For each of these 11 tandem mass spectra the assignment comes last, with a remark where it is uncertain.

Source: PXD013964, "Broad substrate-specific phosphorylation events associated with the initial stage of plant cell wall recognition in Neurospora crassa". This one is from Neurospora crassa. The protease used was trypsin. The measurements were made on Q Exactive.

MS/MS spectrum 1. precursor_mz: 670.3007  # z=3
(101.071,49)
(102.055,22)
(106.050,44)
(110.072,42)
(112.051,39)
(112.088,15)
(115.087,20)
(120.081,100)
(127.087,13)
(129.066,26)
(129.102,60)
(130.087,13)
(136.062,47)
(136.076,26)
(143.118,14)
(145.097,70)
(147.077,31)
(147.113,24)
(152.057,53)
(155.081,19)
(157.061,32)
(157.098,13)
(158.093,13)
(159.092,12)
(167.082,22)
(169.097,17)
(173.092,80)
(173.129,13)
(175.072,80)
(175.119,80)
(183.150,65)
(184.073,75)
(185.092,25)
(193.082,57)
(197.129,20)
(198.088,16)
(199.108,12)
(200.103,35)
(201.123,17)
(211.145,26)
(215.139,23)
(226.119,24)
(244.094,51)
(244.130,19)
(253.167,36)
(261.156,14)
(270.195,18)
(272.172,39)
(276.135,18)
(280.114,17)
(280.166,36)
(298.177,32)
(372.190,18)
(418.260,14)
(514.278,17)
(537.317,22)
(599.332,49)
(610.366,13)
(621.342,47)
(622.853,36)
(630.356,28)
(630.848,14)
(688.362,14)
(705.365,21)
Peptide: TAAQFSVSPSTFQS(+79.97)PISSS
Match confidence: 40%
Alternatives: TAAQFSVS(+79.97)PSTFQSPISSS (prob. 25%)
These differ only in where the modification sits.
Explained peaks (best match):
101.07  Imm-Q
106.05  y1
120.08  Imm-F
145.10  a2
155.08  b2-H2O
173.09  b2
175.07  y2-H2O
193.08  y2
226.12  b3-H2O
244.13  b3
280.11  y3
280.17  internal-PIS-H2O
298.18  internal-PIS
372.19  b4
705.37  b7

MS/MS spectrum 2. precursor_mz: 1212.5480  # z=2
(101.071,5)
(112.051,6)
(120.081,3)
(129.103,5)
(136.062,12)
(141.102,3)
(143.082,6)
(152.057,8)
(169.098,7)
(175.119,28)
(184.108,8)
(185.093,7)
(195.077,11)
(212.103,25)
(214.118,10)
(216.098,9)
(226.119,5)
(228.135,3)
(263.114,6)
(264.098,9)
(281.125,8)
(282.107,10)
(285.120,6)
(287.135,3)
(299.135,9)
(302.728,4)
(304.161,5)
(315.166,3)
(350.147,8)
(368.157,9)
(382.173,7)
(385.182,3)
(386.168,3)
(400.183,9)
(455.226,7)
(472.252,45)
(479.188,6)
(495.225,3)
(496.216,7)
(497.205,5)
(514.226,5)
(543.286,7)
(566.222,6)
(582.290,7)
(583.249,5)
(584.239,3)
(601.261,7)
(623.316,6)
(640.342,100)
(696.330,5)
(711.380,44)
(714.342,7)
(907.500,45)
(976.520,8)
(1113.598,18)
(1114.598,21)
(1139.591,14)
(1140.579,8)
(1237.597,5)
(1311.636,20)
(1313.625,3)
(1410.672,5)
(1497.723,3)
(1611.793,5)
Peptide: NPSSQSLNSVGDYS(+79.97)PVAPAPAER as its M+1 isotope
Match confidence: 99%
Mods: phosphorylation on S14 | Molecular formula: C99H156N29O40P
Explained peaks:
101.07  Imm-Q
141.10  internal-AP-CO
169.10  internal-AP
175.12  y1
184.11  a2
185.09  internal-PS
195.08  b2-NH3
212.10  b2
216.10  internal-SQ
228.14  internal-LN
281.13  b3-H2O
282.11  b3-NH3
287.14  y2-NH3
299.14  b3
304.16  y2
315.17  internal-SLN
368.16  b4-H2O
386.17  b4
400.18  internal-PSSQ
455.23  y4-NH3
472.25  y4
496.22  b5-H2O
514.23  b5
543.29  y5
583.25  b6-H2O
601.26  b6
623.32  y6-NH3
640.34  y6
696.33  b7-H2O
711.38  y7
714.34  b7
907.50  y9
976.52  y10-H3PO4
1139.59  y11-H3PO4
1311.64  y13-H3PO4
1497.72  y15-H3PO4

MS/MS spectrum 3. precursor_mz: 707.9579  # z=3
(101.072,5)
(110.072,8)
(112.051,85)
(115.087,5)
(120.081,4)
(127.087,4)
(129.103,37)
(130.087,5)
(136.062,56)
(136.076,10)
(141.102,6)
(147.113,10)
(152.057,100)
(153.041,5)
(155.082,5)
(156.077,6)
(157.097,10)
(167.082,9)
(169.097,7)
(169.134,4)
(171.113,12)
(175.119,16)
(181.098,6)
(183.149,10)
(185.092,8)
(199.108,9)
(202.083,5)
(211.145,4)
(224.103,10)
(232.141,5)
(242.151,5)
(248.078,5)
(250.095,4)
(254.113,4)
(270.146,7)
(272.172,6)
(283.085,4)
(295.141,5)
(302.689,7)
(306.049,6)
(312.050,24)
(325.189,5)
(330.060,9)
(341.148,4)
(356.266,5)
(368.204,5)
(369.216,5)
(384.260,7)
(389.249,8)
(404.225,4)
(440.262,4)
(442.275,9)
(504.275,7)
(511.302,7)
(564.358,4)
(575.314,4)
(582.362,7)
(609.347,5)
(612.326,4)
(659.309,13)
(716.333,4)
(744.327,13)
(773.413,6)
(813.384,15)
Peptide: LGAANSDS(+79.97)VDSLPS(+79.97)NETAGR as its M+1 isotope
Match confidence: 30%
Alternatives: LGAANSDSVDS(+79.97)LPS(+79.97)NETAGR as its M+1 isotope (prob. 15%); LGAANS(+79.97)DSVDSLPS(+79.97)NETAGR as its M+1 isotope (prob. 15%); LGAANSDS(+79.97)VDS(+79.97)LPSNETAGR as its M+1 isotope (prob. 5%)
These differ only in where the modification sits.
Explained peaks (best match):
171.11  b2
175.12  y1
232.14  y2
242.15  b3
404.23  y4
716.33  y7-H3PO4
813.38  y8-H3PO4

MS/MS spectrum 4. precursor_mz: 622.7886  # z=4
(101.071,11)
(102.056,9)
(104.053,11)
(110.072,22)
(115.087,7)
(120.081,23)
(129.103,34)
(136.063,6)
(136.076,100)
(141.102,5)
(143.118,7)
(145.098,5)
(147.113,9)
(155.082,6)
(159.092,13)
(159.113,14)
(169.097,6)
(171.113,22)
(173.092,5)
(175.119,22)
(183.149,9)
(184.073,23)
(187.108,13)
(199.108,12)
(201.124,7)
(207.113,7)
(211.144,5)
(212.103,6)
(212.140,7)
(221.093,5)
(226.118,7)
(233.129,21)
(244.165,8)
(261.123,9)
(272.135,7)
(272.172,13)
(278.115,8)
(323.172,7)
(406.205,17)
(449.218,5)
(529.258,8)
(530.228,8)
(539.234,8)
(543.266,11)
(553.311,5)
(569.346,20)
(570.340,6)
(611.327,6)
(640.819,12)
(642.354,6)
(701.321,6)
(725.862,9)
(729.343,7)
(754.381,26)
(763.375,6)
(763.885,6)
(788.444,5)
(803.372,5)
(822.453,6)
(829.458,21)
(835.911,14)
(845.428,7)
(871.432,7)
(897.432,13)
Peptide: TPYGGATAYGGIGSRT(+79.97)PAWHSGSR as its M+1 isotope
Match confidence: 50%
Alternatives: TPYGGATAYGGIGS(+79.97)RTPAWHSGSR as its M+1 isotope (prob. 40%)
These differ only in where the modification sits.
Explained peaks (best match):
110.07  Imm-H
136.08  Imm-Y
141.10  internal-PA-CO
145.10  internal-AT-CO
155.08  internal-AT-H2O
159.09  Imm-W
169.10  internal-PA
171.11  a2
173.09  internal-AT
175.12  y1
199.11  b2
221.09  internal-YG
233.13  internal-PY-CO
261.12  internal-PY
272.14  y5 2+
278.12  internal-YGG
406.21  y4
449.22  y8 2+
543.27  y5
640.82  y12-H3PO4 2+
701.32  b8-H2O
725.86  y14-H3PO4 2+
729.34  y6
754.38  y15-H3PO4 2+
803.37  y15 2+
835.91  y16-H3PO4 2+
871.43  y17-H3PO4 2+
897.43  y8

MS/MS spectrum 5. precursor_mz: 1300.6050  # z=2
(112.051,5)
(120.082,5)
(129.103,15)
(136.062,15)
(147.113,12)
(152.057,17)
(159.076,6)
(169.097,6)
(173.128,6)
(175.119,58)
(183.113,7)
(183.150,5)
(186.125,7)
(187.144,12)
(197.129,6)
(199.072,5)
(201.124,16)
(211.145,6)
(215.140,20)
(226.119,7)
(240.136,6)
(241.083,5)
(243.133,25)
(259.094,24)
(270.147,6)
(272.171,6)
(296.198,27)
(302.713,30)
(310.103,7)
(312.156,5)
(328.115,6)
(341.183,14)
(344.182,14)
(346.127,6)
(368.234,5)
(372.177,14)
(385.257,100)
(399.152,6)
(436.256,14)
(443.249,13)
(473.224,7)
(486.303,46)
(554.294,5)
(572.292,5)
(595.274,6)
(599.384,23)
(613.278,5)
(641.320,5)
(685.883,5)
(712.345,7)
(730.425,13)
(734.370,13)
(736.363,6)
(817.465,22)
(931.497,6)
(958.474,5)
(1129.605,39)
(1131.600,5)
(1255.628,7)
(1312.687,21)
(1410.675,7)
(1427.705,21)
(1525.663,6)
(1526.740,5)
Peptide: VTIEESASSAVNGGS(+79.97)PTNSMLTPIR as its M+2 isotope
Match confidence: 90%
Alternatives: VTIEES(+79.97)ASSAVN(+0.98)GGSPTNSMLTPIR as its M+1 isotope (prob. 5%)
Mods: phosphorylation on S15 | Molecular formula: C104H177N30O43PS
Explained peaks (best match):
159.08  internal-SA
173.13  a2
175.12  y1
183.11  b2-H2O
183.15  internal-PI-CO
187.14  internal-TI-CO
197.13  internal-TI-H2O
201.12  b2
211.15  internal-PI
215.14  internal-TI
241.08  internal-EE-H2O
243.13  internal-IE
259.09  internal-EE
296.20  b3-H2O
328.12  internal-EES-H2O
344.18  internal-TIE
346.13  internal-EES
368.23  y3-NH3
372.18  internal-IEE
385.26  y3
443.25  b4
473.22  internal-TIEE
486.30  y4
572.29  b5
599.38  y5
641.32  b6-H2O
712.35  b7-H2O
730.43  y6
817.47  y7
931.50  y8
1129.61  y10
1255.63  y12-H3PO4
1312.69  y13-H3PO4

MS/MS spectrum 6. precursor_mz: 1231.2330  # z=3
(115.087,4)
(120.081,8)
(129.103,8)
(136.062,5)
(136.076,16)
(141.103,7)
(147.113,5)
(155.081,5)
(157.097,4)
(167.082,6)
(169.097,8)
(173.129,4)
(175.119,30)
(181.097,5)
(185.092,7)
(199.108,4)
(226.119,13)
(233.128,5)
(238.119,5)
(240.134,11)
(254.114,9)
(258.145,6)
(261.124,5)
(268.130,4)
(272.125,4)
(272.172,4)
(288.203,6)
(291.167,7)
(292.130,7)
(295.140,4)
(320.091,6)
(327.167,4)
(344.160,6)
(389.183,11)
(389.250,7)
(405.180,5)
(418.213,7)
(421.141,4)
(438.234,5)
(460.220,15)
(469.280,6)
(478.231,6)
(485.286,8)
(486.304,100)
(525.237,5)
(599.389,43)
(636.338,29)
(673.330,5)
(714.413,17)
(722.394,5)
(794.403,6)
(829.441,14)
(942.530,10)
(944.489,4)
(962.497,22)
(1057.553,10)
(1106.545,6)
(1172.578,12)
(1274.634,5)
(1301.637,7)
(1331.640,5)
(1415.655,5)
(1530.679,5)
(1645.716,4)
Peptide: SVYGAYPGPPSPAS(+79.97)PM(+15.99)PSSPYTAGPAGSPAGTPTFGSK as its M+2 isotope
Match confidence: 25%
Alternatives: SVYGAYPGPPS(+79.97)PASPM(+15.99)PSSPYTAGPAGSPAGTPTFGSK as its M+2 isotope (prob. 20%); SVYGAYPGPPSPASPM(+15.99)PSS(+79.97)PYTAGPAGSPAGTPTFGSK as its M+2 isotope (prob. 20%); SVYGAYPGPPSPASPM(+15.99)PSSPY(+79.97)TAGPAGSPAGTPTFGSK as its M+2 isotope (prob. 10%)
These differ only in where the modification sits.
Explained peaks (best match):
120.08  Imm-F
129.10  y1-H2O
136.08  Imm-Y
147.11  y1
169.10  b2-H2O
226.12  internal-AGP
254.11  internal-PSS-H2O
272.13  internal-PSS
291.17  y3
292.13  internal-YGA
327.17  internal-TAGP
389.18  b4-H2O
438.23  y4
460.22  b5-H2O
478.23  b5
636.34  y6
794.40  y8
944.49  y10-H2O
962.50  y10
1106.55  y12
1274.63  y14
1331.64  y15

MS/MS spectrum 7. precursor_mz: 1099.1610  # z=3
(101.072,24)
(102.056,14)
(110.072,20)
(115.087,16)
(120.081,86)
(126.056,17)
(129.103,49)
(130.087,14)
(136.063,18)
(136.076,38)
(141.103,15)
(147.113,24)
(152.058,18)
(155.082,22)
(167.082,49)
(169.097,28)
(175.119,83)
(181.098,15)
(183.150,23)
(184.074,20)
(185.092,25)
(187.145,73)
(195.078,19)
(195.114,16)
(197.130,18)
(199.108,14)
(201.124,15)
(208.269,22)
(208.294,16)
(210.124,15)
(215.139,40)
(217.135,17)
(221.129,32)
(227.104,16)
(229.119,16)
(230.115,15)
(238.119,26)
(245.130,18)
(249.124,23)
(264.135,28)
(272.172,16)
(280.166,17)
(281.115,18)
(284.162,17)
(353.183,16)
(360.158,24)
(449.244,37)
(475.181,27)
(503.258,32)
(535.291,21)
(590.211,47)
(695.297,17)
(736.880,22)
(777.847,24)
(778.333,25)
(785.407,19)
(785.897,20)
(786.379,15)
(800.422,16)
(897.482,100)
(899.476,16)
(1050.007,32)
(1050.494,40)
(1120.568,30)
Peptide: TLSS(+79.97)PFDDDIPSIASPPPGTPGS(+79.97)PPTVNVDR as its M+2 isotope
Match confidence: 20%
Alternatives: TLS(+79.97)SPFDDDIPSIASPPPGTPGS(+79.97)PPTVNVDR as its M+2 isotope (prob. 15%); TLSSPFDDDIPSIAS(+79.97)PPPGTPGS(+79.97)PPTVNVDR as its M+2 isotope (prob. 15%); TLSS(+79.97)PFDDDIPSIASPPPGT(+79.97)PGSPPTVNVDR as its M+2 isotope (prob. 10%)
These differ only in where the modification sits.
Explained peaks (best match):
120.08  Imm-F
175.12  y1
187.15  a2
195.11  y3 2+
197.13  b2-H2O
215.14  b2
284.16  b3-H2O
353.18  internal-ASPP
360.16  internal-PFD
449.24  y8 2+
475.18  internal-PFDD
503.26  y4
590.21  internal-PFDDD
736.88  y15-H3PO4 2+
785.41  y16-H3PO4 2+
800.42  y7
897.48  y8
1120.57  y11-H3PO4

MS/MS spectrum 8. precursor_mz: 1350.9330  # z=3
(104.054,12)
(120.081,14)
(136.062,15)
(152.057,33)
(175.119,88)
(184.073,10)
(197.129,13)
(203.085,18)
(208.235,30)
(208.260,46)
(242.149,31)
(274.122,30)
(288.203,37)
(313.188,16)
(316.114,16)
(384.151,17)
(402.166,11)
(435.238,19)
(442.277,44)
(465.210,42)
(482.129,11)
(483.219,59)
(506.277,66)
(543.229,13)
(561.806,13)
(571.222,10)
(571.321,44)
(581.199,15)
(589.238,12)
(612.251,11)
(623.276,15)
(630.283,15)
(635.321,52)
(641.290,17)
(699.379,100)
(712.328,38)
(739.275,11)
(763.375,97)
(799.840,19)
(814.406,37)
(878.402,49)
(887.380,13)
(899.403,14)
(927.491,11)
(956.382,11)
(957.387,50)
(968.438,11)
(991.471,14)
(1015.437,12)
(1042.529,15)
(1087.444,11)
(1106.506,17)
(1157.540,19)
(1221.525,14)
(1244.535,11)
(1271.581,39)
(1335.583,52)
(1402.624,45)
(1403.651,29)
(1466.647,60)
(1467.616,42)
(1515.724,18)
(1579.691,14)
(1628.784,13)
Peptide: SS(+79.97)TGSVSAAQQEASNIEDAMAAVALIMNDDIDGAEAM(+15.99)LR as its M+2 isotope
Match confidence: 35%
Alternatives: SST(+79.97)GSVSAAQQEASNIEDAMAAVALIMNDDIDGAEAM(+15.99)LR as its M+2 isotope (prob. 20%); S(+79.97)STGSVSAAQQEASNIEDAMAAVALIMNDDIDGAEAM(+15.99)LR as its M+2 isotope (prob. 20%); SSTGS(+79.97)VSAAQQEASNIEDAMAAVALIMNDDIDGAEAM(+15.99)LR as its M+2 isotope (prob. 15%)
These differ only in where the modification sits.
Explained peaks (best match):
104.05  Imm-M
175.12  y1
242.15  internal-AAV
274.12  internal-AMA
288.20  y2
313.19  internal-AAVA
316.11  internal-EDA
402.17  b5-H3PO4
435.24  y3
442.28  y4-CH4SO
482.13  b5-H2O
506.28  y4
571.32  y5-CH4SO
581.20  b6-H2O
635.32  y5
699.38  y7-CH4SO
739.28  b8-H2O
763.38  y7
814.41  y8-CH4SO
878.40  y8
927.49  y9-CH4SO
956.38  b10
957.39  b10 isotope
991.47  y9
1106.51  y10
1157.54  y11-CH4SO
1221.53  y11
1271.58  y12-CH4SO
1335.58  y12
1402.62  y13-CH4SO
1466.65  y13
1579.69  y14
1628.78  y15-CH4SO

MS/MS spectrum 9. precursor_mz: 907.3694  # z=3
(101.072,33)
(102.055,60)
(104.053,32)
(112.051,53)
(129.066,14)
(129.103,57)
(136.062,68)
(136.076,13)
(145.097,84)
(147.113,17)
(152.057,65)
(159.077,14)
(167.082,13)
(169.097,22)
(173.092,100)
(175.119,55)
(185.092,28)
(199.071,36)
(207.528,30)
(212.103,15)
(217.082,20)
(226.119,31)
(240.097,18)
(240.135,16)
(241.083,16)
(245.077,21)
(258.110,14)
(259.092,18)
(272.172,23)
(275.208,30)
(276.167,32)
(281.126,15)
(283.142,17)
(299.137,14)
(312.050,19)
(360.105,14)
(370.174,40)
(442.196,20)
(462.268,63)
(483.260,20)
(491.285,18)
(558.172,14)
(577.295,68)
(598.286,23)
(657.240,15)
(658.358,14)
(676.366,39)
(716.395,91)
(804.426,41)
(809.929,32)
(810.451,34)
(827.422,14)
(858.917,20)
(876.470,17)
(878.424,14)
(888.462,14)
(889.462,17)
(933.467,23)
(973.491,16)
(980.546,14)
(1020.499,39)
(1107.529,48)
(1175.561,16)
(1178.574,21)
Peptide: SPNALDGSDDSGS(+79.97)EEASSEQVDSVTR as its M+1 isotope
Match confidence: 35%
Alternatives: SPNALDGSDDS(+79.97)GSEEASSEQVDSVTR as its M+1 isotope (prob. 30%); SPNALDGS(+79.97)DDSGSEEASSEQVDSVTR as its M+1 isotope (prob. 30%)
These differ only in where the modification sits.
Explained peaks (best match):
101.07  Imm-Q
102.06  Imm-E
167.08  b2-H2O
175.12  y1
185.09  b2
276.17  y2
281.13  b3-H2O
283.14  internal-PNA
299.14  b3
370.17  b4
462.27  y4
483.26  b5
577.30  y5
598.29  b6
658.36  y6-H2O
676.37  y6
804.43  y7
933.47  y8
1020.50  y9
1107.53  y10
1178.57  y11

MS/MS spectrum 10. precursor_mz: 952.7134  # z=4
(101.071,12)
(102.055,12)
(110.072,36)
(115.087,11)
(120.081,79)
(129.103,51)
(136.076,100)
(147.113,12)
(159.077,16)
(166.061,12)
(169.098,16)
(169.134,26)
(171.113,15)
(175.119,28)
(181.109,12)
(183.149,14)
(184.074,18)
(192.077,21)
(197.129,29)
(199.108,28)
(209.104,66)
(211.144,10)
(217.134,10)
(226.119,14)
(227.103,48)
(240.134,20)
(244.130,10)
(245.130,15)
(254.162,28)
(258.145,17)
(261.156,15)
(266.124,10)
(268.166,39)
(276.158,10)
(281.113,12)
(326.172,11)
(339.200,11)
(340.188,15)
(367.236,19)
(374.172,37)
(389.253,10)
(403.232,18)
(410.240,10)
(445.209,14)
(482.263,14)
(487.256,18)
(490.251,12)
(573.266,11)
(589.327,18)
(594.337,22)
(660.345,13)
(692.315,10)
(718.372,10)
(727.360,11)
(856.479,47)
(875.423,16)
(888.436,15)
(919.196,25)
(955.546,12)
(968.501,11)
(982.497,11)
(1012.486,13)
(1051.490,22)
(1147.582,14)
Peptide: SAVPRT(+79.97)PVYPTYTPPVRPAVTESYDTYEAEKNK as its M+1 isotope
Match confidence: 85%
Alternatives: S(+79.97)AVPRTPVYPTYTPPVRPAVTESYDTYEAEKNK as its M+1 isotope (prob. 5%)
These differ only in where the modification sits.
Mods: phosphorylation on T6 | Molecular formula: C168H257N42O57P
Explained peaks (best match):
102.06  Imm-E
129.10  y1-H2O
136.08  Imm-Y
147.11  y1
159.08  b2
240.13  b3-H2O
244.13  y2-NH3
258.15  b3
261.16  y2
268.17  internal-AVP
389.25  y3
589.33  y5
594.34  b6-H3PO4
692.32  b6
718.37  y6
888.44  b8
982.50  y8
1051.49  b9
1147.58  y20 2+

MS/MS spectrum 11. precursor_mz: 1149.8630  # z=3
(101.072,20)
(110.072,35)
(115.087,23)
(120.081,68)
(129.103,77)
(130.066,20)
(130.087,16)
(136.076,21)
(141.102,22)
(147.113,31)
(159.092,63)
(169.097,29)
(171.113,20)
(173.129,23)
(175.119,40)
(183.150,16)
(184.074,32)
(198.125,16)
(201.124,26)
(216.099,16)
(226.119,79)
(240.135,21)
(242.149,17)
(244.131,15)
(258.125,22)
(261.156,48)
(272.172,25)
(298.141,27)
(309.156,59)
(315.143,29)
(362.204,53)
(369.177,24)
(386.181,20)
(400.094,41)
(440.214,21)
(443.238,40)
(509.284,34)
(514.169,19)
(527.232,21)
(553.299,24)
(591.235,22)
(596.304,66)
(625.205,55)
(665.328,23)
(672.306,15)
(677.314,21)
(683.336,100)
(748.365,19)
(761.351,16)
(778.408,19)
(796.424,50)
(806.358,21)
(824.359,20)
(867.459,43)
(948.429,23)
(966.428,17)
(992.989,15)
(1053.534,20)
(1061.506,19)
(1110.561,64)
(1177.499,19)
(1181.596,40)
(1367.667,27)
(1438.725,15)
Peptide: MST(+79.97)PQPAEAAIGSSSGSGAVAAAWAGWAISSFTNK as its M+1 isotope
Match confidence: 75%
Alternatives: MS(+79.97)TPQPAEAAIGSSSGSGAVAAAWAGWAISSFTNK as its M+1 isotope (prob. 25%)
These differ only in where the modification sits.
Explained peaks (best match):
101.07  Imm-Q
120.08  Imm-F
129.10  y1-H2O
130.09  y1-NH3
141.10  internal-PA-CO
147.11  y1
159.09  Imm-W
169.10  internal-PA
171.11  internal-IG
173.13  internal-IS-CO
198.13  internal-PQ-CO
201.12  internal-IS
216.10  internal-TN
226.12  internal-PQ
242.15  internal-AIG
244.13  y2-NH3
258.13  internal-AW
261.16  y2
298.14  internal-PAE
315.14  internal-WAG
362.20  y3
369.18  internal-PAEA
386.18  internal-AWAG
400.09  b3
440.21  internal-PAEAA
527.23  b5-H3PO4
553.30  internal-PAEAAI
596.30  y5
625.21  b5
665.33  y6-H2O
683.34  y6
778.41  y7-H2O
796.42  y7
824.36  b8-H3PO4
867.46  y8
966.43  b10-H3PO4
1053.53  y9
1110.56  y10
1177.50  b11
1181.60  y11
1367.67  y12
1438.73  y13